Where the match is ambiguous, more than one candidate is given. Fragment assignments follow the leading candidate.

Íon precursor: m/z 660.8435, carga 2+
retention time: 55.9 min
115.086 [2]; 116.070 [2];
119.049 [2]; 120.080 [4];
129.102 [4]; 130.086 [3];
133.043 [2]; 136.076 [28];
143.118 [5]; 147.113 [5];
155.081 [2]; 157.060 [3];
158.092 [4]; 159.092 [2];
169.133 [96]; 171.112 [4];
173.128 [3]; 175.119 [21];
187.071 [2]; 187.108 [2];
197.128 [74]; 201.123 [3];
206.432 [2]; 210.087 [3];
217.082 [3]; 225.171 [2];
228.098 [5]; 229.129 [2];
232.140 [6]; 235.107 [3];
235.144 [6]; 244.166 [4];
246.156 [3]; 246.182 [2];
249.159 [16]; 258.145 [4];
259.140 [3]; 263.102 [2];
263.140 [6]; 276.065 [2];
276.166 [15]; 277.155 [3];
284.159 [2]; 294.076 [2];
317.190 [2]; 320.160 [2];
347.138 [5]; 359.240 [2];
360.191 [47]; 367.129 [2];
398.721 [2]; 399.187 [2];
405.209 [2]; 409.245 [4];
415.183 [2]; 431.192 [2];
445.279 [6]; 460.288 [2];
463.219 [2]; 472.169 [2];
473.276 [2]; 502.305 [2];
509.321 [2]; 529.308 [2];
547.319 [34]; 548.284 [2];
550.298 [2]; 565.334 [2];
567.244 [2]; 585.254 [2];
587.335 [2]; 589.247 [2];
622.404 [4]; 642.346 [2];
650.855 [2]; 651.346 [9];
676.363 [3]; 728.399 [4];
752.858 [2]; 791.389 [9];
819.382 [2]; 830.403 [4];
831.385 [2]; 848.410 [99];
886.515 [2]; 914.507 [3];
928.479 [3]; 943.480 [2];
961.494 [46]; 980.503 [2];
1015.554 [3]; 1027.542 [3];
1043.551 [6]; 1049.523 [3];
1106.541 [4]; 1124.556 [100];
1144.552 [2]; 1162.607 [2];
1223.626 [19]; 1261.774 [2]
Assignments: 136.076 Y immonium, 143.118 internal IG-CO, 158.092 y1-NH3, 169.133 a2, 171.112 internal IG, 175.119 y1, 187.071 internal GE, 197.128 b2, 229.129 y2-NH3, 235.144 internal VY-CO, 246.156 y2, 249.159 internal YI-CO, 263.140 internal VY, 277.155 internal YI, 359.240 y3, 360.191 b3, 415.183 internal IGED, 445.279 a4, 460.288 y4, 463.219 internal YIGE, 473.276 b4, 529.308 y5-H2O, 547.319 y5, 791.389 y7, 830.403 y8-H2O, 831.385 y8-NH3, 848.410 y8, 943.480 y9-H2O, 961.494 y9, 1106.541 y10-H2O, 1124.556 y10, 1223.626 y11
Leading candidate: PVYIGEDSTIAR
Probability: 0.99
Precursor error: +0.2 ppm
Intensity explained: 77%
Source protein: Synemin (SYNM, O15061)
Residues: 458-469
Precursor neutral mass: 1319.672 Da
Stretches of unproven order: E6-D7

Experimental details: The biological source of the sample is Homo sapiens. Sample conditions: clinical group: histologically normal; time: adult; material: prostate; extract: basic reversed-phase peptide fractionation; method: basic reversed-phase fractionation, LTQ Orbitrap Elite; fraction: 01. Spectra were acquired by HCD fragmentation.